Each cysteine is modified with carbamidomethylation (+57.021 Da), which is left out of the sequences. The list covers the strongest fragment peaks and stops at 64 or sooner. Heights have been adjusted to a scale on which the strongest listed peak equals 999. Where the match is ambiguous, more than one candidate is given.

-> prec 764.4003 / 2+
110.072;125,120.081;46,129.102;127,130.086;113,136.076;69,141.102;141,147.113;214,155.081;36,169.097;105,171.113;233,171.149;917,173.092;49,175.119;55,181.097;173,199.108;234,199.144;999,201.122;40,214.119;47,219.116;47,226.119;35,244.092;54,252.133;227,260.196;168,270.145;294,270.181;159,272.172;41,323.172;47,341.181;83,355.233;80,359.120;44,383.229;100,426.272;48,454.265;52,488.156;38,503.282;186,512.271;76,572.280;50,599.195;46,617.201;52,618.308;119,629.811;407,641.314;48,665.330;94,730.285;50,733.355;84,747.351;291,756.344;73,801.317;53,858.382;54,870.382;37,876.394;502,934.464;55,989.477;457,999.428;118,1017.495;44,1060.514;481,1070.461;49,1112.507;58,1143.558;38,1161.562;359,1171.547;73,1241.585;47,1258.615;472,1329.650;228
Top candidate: VVAPTALEEDNEIK
Estimated confidence: near certain
Elemental formula: C66H110N16O25
Calculated monoisotopic mass: 1526.7828 Da
Precursor error: +2.1 ppm
Intensity explained: 84%
Organism: Danio rerio
Peak annotations:
199.144	b2
171.149	a2
876.394	y7
1060.514	y9
1258.615	y11
989.477	y8
629.811	y11++
1161.562	y10
270.145	int. APT
747.351	y6
199.108	int. PT
171.113	int. VA
1329.650	y12
252.133	int. APT-H2O
147.113	y1
503.282	y4
181.097	int. PT-H2O
260.196	y2
270.181	b3
141.102	int. AP-CO
129.102	y1-H2O
618.308	y5
130.086	y1-NH3
169.097	int. AP
383.229	int. PTAL
665.330	y12++
341.181	int. APTA
512.271	int. PTALE
858.382	y7-H2O
244.092	int. NE
572.280	y10-H2O++
173.092	int. TA
641.314	int. PTALEE
1241.585	y11-NH3
359.120	int. EDN
1143.558	y10-H2O
155.081	int. TA-H2O

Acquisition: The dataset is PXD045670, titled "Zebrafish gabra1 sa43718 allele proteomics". The material is from Danio rerio. TCA precipitation, PreOmics iST tryptic digestion, C18 nanoLC (180 min gradient), Q Exactive Plus DDA top10 positive mode, label-free spectral counts. The sample: material: whole brain homogenate. The protease here was trypsin.